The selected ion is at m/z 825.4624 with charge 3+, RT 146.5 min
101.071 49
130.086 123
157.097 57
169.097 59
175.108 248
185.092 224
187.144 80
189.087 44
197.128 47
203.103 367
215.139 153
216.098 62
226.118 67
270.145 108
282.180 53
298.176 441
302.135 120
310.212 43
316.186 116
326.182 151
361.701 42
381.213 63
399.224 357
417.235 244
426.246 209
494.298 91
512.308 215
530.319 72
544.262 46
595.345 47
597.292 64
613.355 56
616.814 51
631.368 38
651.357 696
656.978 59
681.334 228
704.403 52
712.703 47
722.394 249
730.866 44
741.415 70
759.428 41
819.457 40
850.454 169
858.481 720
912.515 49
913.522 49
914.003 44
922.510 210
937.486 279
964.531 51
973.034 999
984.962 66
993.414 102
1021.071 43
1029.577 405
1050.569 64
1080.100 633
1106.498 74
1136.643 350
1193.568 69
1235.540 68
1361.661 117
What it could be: {"TTLTITQPRPTLTLSQAPQPGPR": "99%"}
Modifications: none | Monoisotopic mass: 2473.3653 Da | Precursor error: +0.0 ppm | Share of listed intensity explained: 81% | Measured neutral mass: 2473.365 Da | Order not shown by the fragments: P8-T13, P18-Q19, P20-R23
Fragment matches:
426.246 → y(4)
651.357 → y(6) +PQ
326.182 → y(6)^2+
722.394 → y(7) +A
361.701 → y(7)^2+
850.454 → y(8) +Q
937.486 → y(9) +S
1050.569 → y(10) +L
858.481 → y(16)^2+
922.510 → y(17)^2+ +Q
973.034 → y(18)^2+ +T
1029.577 → y(19)^2+ +I
1080.100 → y(20)^2+ +T
1136.643 → y(21)^2+ +L
203.103 → b(2) +TT
316.186 → b(3) +L
417.235 → b(4) +T
530.319 → b(5) +I
631.368 → b(6) +T
759.428 → b(7) +Q
912.515 → b(17)^2+
914.003 → y(17)-NH3^2+
1021.071 → y(19)-NH3^2+
185.092 → b(2)-H2O
298.176 → b(3)-H2O
399.224 → b(4)-H2O
512.308 → b(5)-H2O
613.355 → b(6)-H2O
741.415 → b(7)-H2O
175.108 → a(2)
819.457 → precursor-H2O^3+
169.097 → internal AP
187.144 → internal TL-CO
197.128 → internal TL-H2O
215.139 → internal TL
216.098 → internal SQ
226.118 → internal QP
101.071 → immonium Q

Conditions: The sample under study is from Homo sapiens. Digestion was done with trypsin. The technique used to fragment the peptides was HCD.